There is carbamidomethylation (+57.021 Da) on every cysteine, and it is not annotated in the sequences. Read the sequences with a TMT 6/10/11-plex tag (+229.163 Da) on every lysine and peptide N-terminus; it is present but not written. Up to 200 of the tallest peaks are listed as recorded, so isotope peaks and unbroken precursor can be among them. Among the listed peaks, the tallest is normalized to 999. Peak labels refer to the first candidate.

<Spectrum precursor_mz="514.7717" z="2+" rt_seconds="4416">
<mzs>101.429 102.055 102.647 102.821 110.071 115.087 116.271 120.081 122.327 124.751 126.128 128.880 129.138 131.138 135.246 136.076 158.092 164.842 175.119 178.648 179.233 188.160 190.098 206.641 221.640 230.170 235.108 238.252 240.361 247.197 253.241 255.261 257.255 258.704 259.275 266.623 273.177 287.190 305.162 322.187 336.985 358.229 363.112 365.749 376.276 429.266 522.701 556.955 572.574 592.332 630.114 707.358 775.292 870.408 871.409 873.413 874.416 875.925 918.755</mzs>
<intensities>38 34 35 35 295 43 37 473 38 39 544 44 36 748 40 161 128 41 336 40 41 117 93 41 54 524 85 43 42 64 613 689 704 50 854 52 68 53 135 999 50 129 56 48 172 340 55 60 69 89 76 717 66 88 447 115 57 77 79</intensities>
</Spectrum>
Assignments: 175.119 y1 +R | 322.187 y2 +F | 287.190 b1 +G | 358.229 b2 +A | 429.266 b3 +A | 592.332 b4 +Y | 707.358 b5 +D | 158.092 y1-NH3 | 305.162 y2-NH3 | 120.081 imm F | 136.076 imm Y | 230.170 tag ion | 126.128 tag reporter | 129.138 tag reporter | 131.138 tag reporter
Leading candidate: GAAYDFR
Confidence: 0.95
Modified residues: only the fixed ones
Chemical formula: C44[13C]4H70N11[15N]O13
Bonds covered: 6 of 6
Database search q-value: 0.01
Neutral mass: 1027.529 Da
Order not shown by the fragments: none

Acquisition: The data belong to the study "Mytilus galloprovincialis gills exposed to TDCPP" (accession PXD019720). The sample analysed here came from Mytilus galloprovincialis. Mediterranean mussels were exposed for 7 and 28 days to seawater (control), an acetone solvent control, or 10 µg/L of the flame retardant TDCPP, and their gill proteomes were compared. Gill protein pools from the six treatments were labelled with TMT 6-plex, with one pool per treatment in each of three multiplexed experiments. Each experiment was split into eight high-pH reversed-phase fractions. Sample details: run type: fraction series; material: gills; mixed conditions: control, solvent control (acetone) and TDCPP 10 µg/L at 7 and 28 days; extract: high pH reversed-phase peptide fraction; fraction: fraction 3. The sample was digested using trypsin. The mass spectrometer was LTQ Orbitrap Elite.